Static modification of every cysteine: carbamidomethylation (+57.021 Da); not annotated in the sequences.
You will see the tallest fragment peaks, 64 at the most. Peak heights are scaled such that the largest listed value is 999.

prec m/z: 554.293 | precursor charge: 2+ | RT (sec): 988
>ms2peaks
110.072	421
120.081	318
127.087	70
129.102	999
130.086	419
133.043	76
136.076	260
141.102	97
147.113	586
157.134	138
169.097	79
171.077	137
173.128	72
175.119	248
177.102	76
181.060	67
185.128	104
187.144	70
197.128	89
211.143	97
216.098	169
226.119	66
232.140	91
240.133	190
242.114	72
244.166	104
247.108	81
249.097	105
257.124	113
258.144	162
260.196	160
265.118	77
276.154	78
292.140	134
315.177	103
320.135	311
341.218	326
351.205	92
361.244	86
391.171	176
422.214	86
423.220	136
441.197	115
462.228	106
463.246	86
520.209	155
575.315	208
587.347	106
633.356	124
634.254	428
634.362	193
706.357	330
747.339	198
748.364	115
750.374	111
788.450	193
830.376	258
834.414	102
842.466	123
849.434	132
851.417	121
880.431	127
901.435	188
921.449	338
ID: (-17.03)-QAHAENITLK (secure)
Mods: cyclisation to pyroglutamate on the N-terminus
Explained intensity: 40%
Protein's organism: Apis mellifera
Order not shown by the fragments: Q1-H3
Annotation: 110.072 H immonium | 129.102 y1-18 | 130.086 y1-17 | 147.113 y1 | 260.196 y2 | 292.140 a3 | 320.135 b3 | 361.244 y3 | 391.171 b4 | 520.209 b5 | 634.254 b6 | 747.339 b7 | 788.450 y7 | 830.376 b8-18

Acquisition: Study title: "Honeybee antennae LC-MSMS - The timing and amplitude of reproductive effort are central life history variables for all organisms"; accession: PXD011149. The sample originates from Apis mellifera. Digested with trypsin. Measurements were performed with Q Exactive as the instrument.